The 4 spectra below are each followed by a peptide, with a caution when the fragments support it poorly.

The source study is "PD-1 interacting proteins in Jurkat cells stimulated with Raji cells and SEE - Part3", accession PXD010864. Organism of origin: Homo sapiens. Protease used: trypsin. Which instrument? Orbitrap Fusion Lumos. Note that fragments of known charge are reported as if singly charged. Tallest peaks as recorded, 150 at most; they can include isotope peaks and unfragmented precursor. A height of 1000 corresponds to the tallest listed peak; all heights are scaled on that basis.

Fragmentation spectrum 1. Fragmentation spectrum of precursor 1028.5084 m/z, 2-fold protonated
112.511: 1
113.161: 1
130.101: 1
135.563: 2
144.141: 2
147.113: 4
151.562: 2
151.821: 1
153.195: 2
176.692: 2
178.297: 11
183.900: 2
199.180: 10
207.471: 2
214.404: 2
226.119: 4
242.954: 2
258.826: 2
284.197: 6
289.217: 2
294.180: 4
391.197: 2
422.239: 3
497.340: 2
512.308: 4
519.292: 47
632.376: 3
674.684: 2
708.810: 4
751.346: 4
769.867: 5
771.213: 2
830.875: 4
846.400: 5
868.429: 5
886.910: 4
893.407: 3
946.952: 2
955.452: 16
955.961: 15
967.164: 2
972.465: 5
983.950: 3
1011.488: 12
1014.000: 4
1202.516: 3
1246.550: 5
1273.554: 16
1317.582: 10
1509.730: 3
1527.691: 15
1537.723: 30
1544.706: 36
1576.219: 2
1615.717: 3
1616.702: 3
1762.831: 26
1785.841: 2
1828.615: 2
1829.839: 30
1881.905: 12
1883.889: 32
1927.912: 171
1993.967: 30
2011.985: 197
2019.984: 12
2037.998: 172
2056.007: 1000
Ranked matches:
  IIGLDQVAGMSETALPGAFK with a calcium ion in place of two protons (+37.947 Da); the site is not settled	40%
  anything else	60%
Assignments: 147.113 y1+, 294.180 y2+, 422.239 y4+, 519.292 y5+, 632.376 y6+, 1246.550 y12+, 1317.582 y13+, 1544.706 y15+, 886.910 y17++, 1829.839 y18+, 284.197 b3+, 512.308 b5+, 1537.723 b15+, 1762.831 b18+, 1527.691 y15-NH3+, 199.180 a2+, 1509.730 a15+, 2056.007 p+

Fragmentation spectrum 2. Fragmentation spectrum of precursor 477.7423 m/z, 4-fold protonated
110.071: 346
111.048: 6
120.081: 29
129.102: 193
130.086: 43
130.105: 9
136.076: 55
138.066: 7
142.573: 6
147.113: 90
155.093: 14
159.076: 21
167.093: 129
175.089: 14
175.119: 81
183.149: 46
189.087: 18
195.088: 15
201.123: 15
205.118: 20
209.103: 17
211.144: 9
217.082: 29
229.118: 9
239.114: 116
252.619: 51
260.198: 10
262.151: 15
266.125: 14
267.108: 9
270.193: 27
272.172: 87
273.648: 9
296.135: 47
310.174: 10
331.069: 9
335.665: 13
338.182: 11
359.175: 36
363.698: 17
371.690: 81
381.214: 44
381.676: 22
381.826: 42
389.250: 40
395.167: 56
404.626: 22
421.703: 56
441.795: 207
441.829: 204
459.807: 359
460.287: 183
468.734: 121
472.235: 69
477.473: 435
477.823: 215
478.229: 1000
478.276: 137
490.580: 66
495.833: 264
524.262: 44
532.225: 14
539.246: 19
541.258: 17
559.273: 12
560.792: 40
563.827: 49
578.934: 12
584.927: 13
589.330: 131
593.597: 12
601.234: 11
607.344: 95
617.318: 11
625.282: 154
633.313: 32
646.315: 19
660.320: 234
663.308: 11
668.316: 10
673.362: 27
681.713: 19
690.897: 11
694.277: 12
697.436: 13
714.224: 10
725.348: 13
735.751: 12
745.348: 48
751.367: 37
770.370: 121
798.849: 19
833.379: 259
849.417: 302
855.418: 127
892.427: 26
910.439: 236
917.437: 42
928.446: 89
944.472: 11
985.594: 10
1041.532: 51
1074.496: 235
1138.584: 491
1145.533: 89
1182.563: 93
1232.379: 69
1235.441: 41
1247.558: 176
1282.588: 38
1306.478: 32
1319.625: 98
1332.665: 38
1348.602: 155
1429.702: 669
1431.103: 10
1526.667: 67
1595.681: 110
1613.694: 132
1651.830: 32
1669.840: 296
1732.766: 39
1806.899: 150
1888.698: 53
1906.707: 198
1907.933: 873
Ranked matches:
  [Carbamidomethyl]-THVTHHPISDHEATLR	40%
  THVTHH[Carbamidomethyl]PISDHEATLR	15%
  THVTH[Carbamidomethyl]HPISDHEATLR	15%
  anything else	30%
The site of the modification is ambiguous.
Assignments for the first candidate: 175.119 y1+, 389.250 y3+, 460.287 y4+, 589.330 y5+, 363.698 y6++, 928.446 y8+, 1041.532 y9+, 1138.584 y10+, 159.076 b1+, 296.135 b2+, 633.313 b5+, 770.370 b6+, 1182.563 b10+, 1319.625 b11+, 660.320 b11++, 270.193 y2-H2O+, 910.439 y8-H2O+, 560.792 y10-H2O++, 849.417 b7-H2O+, 338.182 int HVT, 110.071 imm(H)

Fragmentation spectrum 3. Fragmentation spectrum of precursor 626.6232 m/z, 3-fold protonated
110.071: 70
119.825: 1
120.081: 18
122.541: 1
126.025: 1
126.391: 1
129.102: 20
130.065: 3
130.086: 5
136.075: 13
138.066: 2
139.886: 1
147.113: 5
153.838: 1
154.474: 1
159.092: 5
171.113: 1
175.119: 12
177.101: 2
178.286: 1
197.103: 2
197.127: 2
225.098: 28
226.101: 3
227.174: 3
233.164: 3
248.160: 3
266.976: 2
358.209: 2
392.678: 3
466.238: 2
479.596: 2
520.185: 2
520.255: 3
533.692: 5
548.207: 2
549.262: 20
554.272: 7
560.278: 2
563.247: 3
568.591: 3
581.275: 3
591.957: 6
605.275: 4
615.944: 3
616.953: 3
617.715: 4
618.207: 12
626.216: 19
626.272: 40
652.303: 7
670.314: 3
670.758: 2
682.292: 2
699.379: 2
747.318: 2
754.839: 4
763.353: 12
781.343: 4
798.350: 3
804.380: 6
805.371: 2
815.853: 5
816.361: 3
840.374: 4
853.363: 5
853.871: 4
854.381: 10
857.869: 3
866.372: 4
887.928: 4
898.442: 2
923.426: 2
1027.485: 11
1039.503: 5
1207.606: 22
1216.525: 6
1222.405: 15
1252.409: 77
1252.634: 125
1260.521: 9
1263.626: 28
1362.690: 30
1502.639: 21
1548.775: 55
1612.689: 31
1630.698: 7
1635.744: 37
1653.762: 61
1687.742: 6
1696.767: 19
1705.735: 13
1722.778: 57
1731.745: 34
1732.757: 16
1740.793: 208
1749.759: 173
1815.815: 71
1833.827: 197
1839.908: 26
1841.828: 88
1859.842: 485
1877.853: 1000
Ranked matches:
  HSQAVEELAEQLEQTK plus a calcium ion in place of two protons (+37.947 Da), site not determined	40%
  anything else	60%
Assignments: 147.113 y1+, 248.160 y2+, 549.262 y9++, 763.353 y13++, 1653.762 y14+, 1740.793 y15+, 225.098 b2+, 652.303 b6+, 781.343 b7+, 1260.521 b11+, 1502.639 b13+, 1630.698 b14+, 815.853 b14++, 1731.745 b15+, 866.372 b15++, 129.102 y1-H2O+, 130.086 y1-NH3+, 358.209 y3-H2O+, 754.839 y13-NH3++, 1635.744 y14-H2O+, 1722.778 y15-H2O+, 1612.689 b14-H2O+, 857.869 b15-NH3++, 197.103 a2+, 1877.853 p+, 110.071 imm(H), 226.101 b2+ iso1, 816.361 b14++ iso1, 1732.757 b15+ iso1

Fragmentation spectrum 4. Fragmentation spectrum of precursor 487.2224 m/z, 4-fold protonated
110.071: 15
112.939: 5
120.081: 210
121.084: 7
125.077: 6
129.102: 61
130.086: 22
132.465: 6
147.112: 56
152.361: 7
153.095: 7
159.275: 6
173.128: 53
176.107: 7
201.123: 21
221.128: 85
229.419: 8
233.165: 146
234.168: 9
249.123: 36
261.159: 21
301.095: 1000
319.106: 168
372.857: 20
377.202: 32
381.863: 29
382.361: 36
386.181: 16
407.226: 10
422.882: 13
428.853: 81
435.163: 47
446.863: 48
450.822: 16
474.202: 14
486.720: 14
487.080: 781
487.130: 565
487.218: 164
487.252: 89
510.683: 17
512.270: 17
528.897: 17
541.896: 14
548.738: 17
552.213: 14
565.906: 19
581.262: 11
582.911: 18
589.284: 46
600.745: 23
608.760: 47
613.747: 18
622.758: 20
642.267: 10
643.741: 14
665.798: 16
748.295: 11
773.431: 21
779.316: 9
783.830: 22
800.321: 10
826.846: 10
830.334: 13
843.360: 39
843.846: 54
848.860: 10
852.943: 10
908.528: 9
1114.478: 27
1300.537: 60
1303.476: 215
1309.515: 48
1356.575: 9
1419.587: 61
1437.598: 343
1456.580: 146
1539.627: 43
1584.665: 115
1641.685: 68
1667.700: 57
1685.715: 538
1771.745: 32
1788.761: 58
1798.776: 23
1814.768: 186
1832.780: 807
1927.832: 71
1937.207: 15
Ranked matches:
  LFTFHADIC[Carbamidomethyl]TLPDTEK and a calcium ion in place of two protons (+37.947 Da), position not fixed by the fragments	90%
Protein: Albumin (ALB, P02769) | Species: Bos taurus
Assignments: 147.112 y1+, 377.202 y3+, 589.284 y5+, 1300.537 y11+, 1437.598 y12+, 1584.665 y13+, 528.897 y13+++, 1685.715 y14+, 843.360 y14++, 1832.780 y15+, 261.159 b2+, 622.758 b10++, 129.102 y1-H2O+, 130.086 y1-NH3+, 1419.587 y12-H2O+, 783.830 y13-H2O++, 1667.700 y14-H2O+, 1814.768 y15-H2O+, 613.747 b10-H2O++, 233.165 a2+, 487.218 p++++, 221.128 int FT-CO, 249.123 int FT, 386.181 int TFH, 110.071 imm(H), 120.081 imm(F), 121.084 imm(F) iso1, 234.168 a2+ iso1